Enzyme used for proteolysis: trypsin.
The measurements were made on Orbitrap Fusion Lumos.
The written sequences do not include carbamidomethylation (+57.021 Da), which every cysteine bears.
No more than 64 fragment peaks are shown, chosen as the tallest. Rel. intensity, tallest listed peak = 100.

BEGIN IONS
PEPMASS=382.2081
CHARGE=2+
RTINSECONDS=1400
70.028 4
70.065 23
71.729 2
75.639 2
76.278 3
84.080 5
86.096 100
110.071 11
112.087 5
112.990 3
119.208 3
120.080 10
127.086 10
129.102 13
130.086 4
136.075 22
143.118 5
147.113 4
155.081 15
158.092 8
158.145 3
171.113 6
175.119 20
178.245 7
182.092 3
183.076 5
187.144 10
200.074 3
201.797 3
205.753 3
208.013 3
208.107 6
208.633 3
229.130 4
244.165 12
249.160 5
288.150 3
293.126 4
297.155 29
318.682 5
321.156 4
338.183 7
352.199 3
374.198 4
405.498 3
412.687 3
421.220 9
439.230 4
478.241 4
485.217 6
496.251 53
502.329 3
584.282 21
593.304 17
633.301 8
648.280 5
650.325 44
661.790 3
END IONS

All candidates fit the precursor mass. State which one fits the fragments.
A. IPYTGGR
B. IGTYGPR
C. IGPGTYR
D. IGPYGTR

C, i.e. IGPGTYR. Match counts for b and y ions: 2 for A, 5 for B, 8 for C and 6 for D.

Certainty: 0.99
Peak labels: imm(P) at 70.065, imm(L/I) at 86.096, imm(R-NH3) at 112.087, GP-CO internal at 127.086, imm(Y) at 136.075, a2 at 143.118, GP internal at 155.081, y1-NH3 at 158.092, b2 at 171.113, y1 at 175.119, y5-H2O²⁺ at 288.150, y5²⁺ at 297.155, y2-NH3 at 321.156, y2 at 338.183, y3-H2O at 421.220, y3 at 439.230, y4-H2O at 478.241, y4 at 496.251, y5 at 593.304, y6-NH3 at 633.301, y6 at 650.325